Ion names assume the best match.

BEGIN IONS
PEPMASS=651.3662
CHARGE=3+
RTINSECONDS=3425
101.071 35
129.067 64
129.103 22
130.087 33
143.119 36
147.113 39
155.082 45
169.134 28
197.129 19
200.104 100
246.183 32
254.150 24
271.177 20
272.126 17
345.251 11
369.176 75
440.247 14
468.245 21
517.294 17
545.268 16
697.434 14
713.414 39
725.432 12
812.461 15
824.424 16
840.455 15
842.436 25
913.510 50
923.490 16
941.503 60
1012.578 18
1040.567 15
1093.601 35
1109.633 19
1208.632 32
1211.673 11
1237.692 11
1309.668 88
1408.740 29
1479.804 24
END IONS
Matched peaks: 147.113 -> y1 | 246.183 -> y2 | 345.251 -> y3 | 517.294 -> y5 | 713.414 -> y7 | 129.067 -> b2 | 200.104 -> b3 | 129.103 -> y1-H2O | 130.087 -> y1-NH3 | 101.071 -> a2 | 254.150 -> int PVG | 272.126 -> int VGD | 369.176 -> int PVGD | 468.245 -> int PVGDV
Putative peptide: GAAVTDTARPISVPVGDVVK
Conf.: probable
Alternatives: none
Modified residues: none
Error: +1.5 ppm
Matched intensity: 44%
Backbone bonds with an ion: 7 of 19
Protein: ATP synthase subunit beta (atpD, P42464)
Measured neutral mass: 1951.077 Da
Residues the ladder does not order: G1-A2, V4-V13, P14-V15, G16-D17

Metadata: Source species: Corynebacterium glutamicum ATCC 13032. The study examines how the soil bacterium Corynebacterium glutamicum adjusts its proteome to iron limitation during growth in glucose minimal medium. Wild-type cells were grown with regular (36 µM) or low (1 µM) iron in biological triplicates, with technical replicates, and harvested in late exponential phase. They were analysed by shotgun nanoLC-MS/MS and SWATH-MS quantification. Conditions of this sample: strain: ATCC 13032; genotype: wild type; material: cells; medium: glucose minimal medium; time: late exponential phase; treatment: regular iron; dose: 36 µM iron. Protease: trypsin. Run on TripleTOF 6600.